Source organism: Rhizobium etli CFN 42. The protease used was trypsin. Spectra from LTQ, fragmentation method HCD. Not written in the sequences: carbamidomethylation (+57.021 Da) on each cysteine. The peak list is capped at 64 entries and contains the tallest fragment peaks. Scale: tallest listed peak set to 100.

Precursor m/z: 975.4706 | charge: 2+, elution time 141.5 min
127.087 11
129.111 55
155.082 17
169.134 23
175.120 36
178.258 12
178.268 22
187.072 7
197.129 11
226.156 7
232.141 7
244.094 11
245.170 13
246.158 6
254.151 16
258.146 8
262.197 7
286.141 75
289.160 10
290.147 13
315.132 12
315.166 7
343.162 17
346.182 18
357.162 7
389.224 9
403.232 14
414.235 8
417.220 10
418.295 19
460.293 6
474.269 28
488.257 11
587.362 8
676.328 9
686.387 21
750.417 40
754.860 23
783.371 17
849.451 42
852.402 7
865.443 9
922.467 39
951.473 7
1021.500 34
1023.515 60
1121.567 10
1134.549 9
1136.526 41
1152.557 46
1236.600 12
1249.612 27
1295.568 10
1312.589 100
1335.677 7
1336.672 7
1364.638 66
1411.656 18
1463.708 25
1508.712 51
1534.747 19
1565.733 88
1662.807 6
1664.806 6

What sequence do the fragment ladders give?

The precursor, m/z 975.4706 with charge state 2+, has neutral mass 1948.927 Da.

y ions in order from the C-terminus, measured from water plus a proton (19.018):
y1 175.120: +156.102 = R
y2 290.147: +115.027 = D
y3 403.232: +113.085 = L/I
y4 474.269: +71.037 = A
y6 750.417: +276.148 = a gap consistent with L/I + Y
y7 865.443: +115.026 = D
y8 922.467: +57.024 = G
y9 1023.515: +101.048 = T
y10 1152.557: +129.042 = E
y11 1312.589: +160.032 = C(+57.02)
y12 1411.656: +99.067 = V
y13 1508.712: +97.056 = P
y14 1565.733: +57.021 = G
y15 1664.806: +99.073 = V
Gap between the last y ion and the whole peptide (MH+): 285.13 = a gap consistent with E + R, or V + W

Reading the b ions from the N-terminus, with a proton (1.007) as the start:
b? 187.072: +186.065 = a gap consistent with W, or A + D, or E + G
b? 286.141: +99.069 = V

From these steps alone: [186.065]VVGPVCETGD[276.148]ALDR. L is written for L/I.

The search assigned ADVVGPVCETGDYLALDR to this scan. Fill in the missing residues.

AD accounts for the 186.065 gap (calc. 186.064).
YL accounts for the 276.148 gap (calc. 276.147).
Calculated mass 1948.920 Da; observed 1948.927 Da.

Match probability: 0.99
Assigned peaks: {"internal GP-CO": 127.087, "internal GP": 155.082, "internal PV-CO": 169.134, "y1": 175.120, "b2": 187.072, "internal PV": 197.129, "internal VGP": 254.151, "a3": 258.146, "b3": 286.141, "y2": 290.147, "internal PVC": 357.162, "y3": 403.232, "y4": 474.269, "y6": 750.417, "y13++": 754.860, "y14++": 783.371, "y7": 865.443, "y8": 922.467, "y9": 1023.515, "y10-H2O": 1134.549, "y10": 1152.557, "y11-NH3": 1295.568, "y11": 1312.589, "y12": 1411.656, "y13": 1508.712, "y14": 1565.733, "y15": 1664.806}